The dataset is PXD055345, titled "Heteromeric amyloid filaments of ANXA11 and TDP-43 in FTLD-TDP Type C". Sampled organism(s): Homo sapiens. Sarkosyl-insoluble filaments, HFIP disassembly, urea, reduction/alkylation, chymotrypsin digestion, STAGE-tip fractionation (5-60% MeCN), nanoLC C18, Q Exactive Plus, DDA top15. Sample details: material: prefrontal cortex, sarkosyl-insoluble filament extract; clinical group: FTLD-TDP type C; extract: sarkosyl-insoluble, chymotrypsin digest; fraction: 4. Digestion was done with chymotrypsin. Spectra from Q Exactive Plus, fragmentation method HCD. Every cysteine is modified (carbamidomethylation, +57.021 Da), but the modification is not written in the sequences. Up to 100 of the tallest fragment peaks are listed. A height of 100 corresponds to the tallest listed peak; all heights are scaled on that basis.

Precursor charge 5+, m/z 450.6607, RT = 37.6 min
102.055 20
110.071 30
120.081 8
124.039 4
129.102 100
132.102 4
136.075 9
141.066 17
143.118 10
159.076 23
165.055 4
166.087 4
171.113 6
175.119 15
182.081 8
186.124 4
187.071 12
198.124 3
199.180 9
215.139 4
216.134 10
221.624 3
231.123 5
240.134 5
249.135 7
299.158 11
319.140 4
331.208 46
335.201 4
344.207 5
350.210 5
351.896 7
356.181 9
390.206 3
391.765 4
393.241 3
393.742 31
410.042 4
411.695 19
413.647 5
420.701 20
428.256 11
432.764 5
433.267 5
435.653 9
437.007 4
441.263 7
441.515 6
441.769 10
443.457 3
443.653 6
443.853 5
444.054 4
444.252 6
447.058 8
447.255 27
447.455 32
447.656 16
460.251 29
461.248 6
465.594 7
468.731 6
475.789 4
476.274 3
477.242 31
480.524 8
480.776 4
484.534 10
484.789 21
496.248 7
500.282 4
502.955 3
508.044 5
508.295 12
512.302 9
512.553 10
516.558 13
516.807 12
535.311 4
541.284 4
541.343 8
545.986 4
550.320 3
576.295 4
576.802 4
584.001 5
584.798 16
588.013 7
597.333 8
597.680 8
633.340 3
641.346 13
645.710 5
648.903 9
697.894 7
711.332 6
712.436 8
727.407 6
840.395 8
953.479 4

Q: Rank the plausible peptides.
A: GEKGKNIKIISKIENHEGVR, 0.99

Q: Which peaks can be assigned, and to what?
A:
331.208 y3+
447.455 precursor-NH3^5 isotope
477.242 y8++
110.071 imm(H)
460.251 y4+
447.255 precursor-NH3^5
159.076 a2+
102.055 imm(E)
420.701 y7++
411.695 y7-H2O++
447.656 precursor-NH3^5 2nd isotope
584.798 y10++
175.119 y1+
641.346 y11++
508.295 y13+++
187.071 b2+
428.256 b8++
299.158 y5++
216.134 int SK
356.181 y6++
648.903 b12++
840.395 y7+
447.058 precursor-H2O^5
541.343 b10++
465.594 y12+++
697.894 y12++
468.731 y8-NH3++
727.407 b7+
584.001 y15+++
645.710 y17+++
186.124 int KG
576.802 y10-NH3++ isotope
500.282 b5+
576.295 y10-NH3++
475.789 b9-H2O++
953.479 y8+
541.284 y9++
545.986 y14+++
198.124 int SK-H2O
221.624 y4-H2O++
390.206 y10+++

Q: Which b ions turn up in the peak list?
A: b2, b5, b7, b8, b10 and b12.